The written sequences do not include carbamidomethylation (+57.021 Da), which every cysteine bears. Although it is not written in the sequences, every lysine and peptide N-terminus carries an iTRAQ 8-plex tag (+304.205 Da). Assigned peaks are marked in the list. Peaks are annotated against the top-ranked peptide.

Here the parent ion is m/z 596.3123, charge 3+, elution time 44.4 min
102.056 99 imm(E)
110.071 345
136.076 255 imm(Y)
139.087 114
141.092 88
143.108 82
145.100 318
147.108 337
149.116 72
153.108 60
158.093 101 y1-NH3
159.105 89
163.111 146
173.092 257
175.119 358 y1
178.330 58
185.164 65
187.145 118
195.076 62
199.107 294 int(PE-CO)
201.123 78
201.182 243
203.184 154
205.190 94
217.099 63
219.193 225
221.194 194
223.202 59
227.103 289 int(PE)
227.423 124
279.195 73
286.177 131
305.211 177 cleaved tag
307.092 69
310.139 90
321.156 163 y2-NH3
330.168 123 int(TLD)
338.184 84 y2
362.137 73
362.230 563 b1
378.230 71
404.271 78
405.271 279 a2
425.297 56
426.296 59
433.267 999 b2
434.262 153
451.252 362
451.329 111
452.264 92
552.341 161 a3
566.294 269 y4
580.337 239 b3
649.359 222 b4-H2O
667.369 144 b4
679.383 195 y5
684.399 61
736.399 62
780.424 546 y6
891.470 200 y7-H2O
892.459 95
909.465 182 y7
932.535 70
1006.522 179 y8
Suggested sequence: GAFSNPETLDLYR (prob. 99%)
Mods: only the fixed ones; Molecular formula: C73[13C]7H123N20[15N]O25; Mass error: -3.0 ppm; Share of listed intensity explained: 54%; Order taken from the database: D10-L11

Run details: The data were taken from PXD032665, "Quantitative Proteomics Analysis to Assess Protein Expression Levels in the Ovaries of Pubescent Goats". Organism: Capra hircus. Experimental condition: strain: Anhui white goat; material: ovary; itraq mix: prepubertal and pubertal ovaries. Digestion protease: trypsin. Data acquired on Q Exactive HF.